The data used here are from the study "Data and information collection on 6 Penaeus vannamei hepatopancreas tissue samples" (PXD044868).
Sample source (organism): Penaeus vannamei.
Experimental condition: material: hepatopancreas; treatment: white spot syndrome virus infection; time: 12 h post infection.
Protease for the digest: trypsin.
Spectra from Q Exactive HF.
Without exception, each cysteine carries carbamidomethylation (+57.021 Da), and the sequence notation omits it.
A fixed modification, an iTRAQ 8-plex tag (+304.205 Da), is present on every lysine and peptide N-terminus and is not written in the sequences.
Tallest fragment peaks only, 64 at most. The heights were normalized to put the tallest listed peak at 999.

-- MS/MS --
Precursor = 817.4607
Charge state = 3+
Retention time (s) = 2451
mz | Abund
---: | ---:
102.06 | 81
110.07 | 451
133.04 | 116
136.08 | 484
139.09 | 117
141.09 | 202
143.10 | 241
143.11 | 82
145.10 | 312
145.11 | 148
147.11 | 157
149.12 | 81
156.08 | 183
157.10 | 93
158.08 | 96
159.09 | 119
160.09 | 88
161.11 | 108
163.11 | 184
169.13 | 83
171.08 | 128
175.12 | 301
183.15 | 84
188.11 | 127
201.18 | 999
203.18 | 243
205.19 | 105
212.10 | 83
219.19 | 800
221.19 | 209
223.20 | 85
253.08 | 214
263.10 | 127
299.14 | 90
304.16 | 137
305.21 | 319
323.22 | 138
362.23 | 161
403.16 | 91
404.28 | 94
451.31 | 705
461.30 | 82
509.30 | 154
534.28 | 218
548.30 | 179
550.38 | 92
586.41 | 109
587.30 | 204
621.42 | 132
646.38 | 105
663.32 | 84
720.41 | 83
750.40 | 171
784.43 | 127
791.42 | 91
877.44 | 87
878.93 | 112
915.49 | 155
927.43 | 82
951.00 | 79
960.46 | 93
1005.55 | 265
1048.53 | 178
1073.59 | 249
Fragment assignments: 451.31 [y1 +K]; 550.38 [y2 +V]; 621.42 [y3 +A]; 362.23 [b1 +G]; 534.28 [b3 +GD]; 663.32 [b4 +E]; 646.38 [b7 2+ +KPV]; 784.43 [b9 2+ +FE]; 915.49 [b11 2+ +FD]; 951.00 [b12 2+ +A]; 102.06 [imm E]
Top hit: GGDEKPVFEFDAVK
Probability: 99%
Elemental formula: C91[13C]21H176N25[15N]3O32; Error: -0.7 ppm; Backbone bonds with an ion: 8 of 13; Organism: Penaeus vannamei; Measured neutral mass: 2449.360 Da